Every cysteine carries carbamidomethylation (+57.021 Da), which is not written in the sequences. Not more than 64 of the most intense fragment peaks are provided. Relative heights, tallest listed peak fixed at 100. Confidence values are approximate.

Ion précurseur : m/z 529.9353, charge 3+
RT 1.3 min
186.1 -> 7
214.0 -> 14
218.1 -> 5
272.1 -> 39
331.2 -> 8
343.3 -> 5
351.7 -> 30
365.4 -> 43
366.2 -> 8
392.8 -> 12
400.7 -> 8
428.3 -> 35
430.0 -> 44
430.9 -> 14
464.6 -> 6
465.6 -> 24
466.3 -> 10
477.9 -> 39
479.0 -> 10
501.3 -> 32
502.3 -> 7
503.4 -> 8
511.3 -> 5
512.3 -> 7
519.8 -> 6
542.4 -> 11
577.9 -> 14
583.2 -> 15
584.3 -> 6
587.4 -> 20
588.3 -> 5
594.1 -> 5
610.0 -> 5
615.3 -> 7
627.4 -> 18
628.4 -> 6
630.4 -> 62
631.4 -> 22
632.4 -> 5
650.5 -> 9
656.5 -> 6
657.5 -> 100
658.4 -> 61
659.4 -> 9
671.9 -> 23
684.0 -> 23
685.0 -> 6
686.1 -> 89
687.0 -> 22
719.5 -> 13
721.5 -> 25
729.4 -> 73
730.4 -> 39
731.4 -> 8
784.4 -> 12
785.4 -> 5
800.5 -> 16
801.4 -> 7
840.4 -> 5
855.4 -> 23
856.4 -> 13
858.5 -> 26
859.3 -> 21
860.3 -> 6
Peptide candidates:
1. HMQWFEAADLIVK, probability 99%
Calculated mass: 1586.7915 Da
Precursor mass error: -4.7 ppm
Bonds covered: 8 of 12
Order taken from the database: H1-W4, D9-L10
Identified fragments: {"729.4": "y7+", "430.0": "y8++ or b6++", "365.4": "y7++", "501.3": "b8++", "858.5": "y8+", "721.5": "b12++", "465.6": "b7++", "671.9": "b11++", "587.4": "y5+", "583.2": "b4+", "503.4": "y9++", "615.3": "b10++", "584.3": "b4+ iso1", "588.3": "y5+ iso1", "840.4": "y8-H2O+"}

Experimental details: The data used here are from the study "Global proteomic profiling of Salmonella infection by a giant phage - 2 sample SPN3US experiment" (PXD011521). Cleaved with trypsin. Tandem mass spectra were obtained on LTQ Orbitrap Velos. Fragments were measured at unit resolution, so match them within 0.5 m/z.